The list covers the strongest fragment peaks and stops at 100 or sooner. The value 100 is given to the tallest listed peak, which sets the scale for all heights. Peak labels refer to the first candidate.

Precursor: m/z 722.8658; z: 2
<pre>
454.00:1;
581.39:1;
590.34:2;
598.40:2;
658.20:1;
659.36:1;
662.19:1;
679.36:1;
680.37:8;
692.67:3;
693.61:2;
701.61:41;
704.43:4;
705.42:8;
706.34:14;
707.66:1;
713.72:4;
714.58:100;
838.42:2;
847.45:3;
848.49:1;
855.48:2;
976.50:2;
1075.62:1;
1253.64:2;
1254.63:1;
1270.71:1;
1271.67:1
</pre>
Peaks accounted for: b5-17 581.39, y5 590.34, b5 598.40, p-18^2 713.72, y7 847.45, y7 M+1 848.49, b7 855.48, b11 1270.71, b11 M+1 1271.67
Interpretation: (carb)-RAVVEQEQSAER
Estimated confidence: unlikely
Close rivals: none close
Precursor neutral mass: 1443.717 Da

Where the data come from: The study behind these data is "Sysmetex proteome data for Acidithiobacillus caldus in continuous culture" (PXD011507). The specimen is from Acidithiobacillus caldus. Acetone-precipitated proteins dissolved in urea/thiourea, reduced with DTT, alkylated with iodoacetamide, digested with LysC then trypsin, desalted on STAGE tips; nano-LC with a 180 min gradient, Orbitrap MS/MS, positive mode, data-dependent acquisition. Sample details: strain: DSM 8584; genome: GCF_000175575.2; setting: axenic continuous culture, 38 °C; medium: Mackintosh basal salt medium with 5 mM potassium tetrathionate, pH 2.0. The enzyme used for digestion was trypsin. Instrument and fragmentation method: LTQ Orbitrap Elite, CID. Fragment tolerance: 0.5 m/z.